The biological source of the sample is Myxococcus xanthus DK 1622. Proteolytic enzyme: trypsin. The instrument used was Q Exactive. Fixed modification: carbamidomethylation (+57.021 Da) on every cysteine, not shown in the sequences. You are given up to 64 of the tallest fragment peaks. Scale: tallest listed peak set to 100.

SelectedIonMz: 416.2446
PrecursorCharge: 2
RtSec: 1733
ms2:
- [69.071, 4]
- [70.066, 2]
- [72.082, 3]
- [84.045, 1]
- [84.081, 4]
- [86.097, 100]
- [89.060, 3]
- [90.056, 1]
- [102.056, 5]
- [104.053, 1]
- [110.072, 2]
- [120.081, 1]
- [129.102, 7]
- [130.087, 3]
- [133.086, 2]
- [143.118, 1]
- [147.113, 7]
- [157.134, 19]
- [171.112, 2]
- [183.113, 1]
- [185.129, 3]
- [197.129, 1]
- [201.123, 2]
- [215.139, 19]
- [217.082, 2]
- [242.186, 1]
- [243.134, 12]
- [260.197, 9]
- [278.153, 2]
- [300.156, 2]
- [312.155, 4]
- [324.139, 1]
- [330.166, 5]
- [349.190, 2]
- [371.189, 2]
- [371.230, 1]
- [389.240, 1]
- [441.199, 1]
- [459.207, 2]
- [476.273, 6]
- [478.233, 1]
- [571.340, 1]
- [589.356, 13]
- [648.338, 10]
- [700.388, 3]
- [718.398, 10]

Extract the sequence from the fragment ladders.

The precursor m/z of 416.2446 at charge 2+ translates to a neutral mass of 830.475 Da.

y series, C-terminal end first, starting from the mass of water plus a proton (19.018):
y1 147.113: +128.095 = K
y2 260.197: +113.084 = L/I
y3 389.240: +129.043 = E
y4 476.273: +87.033 = S
y5 589.356: +113.083 = L/I
y6 718.398: +129.042 = E
What is left from the last y ion to MH+: 113.08 = L/I

The peptide IELSELK is the match, with a theoretical mass of 830.475 Da. The steps do not tell L from I, so the letters chosen there are not shown by the ladders.

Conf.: secure, 99%
Peak assignments: 147.113 [y1], 260.197 [y2], 389.240 [y3], 476.273 [y4], 589.356 [y5], 718.398 [y6], 243.134 [b2], 129.102 [y1-H2O], 130.087 [y1-NH3], 242.186 [y2-H2O], 371.230 [y3-H2O], 571.340 [y5-H2O], 700.388 [y6-H2O], 215.139 [a2], 183.113 [int LS-H2O], 201.123 [int LS], 217.082 [int SE], 312.155 [int ELS-H2O], 330.166 [int ELS], 459.207 [int ELSE], 84.045 [imm(E-H2O)], 84.081 [imm(K-NH3)], 86.097 [imm(L/I)], 102.056 [imm(E)]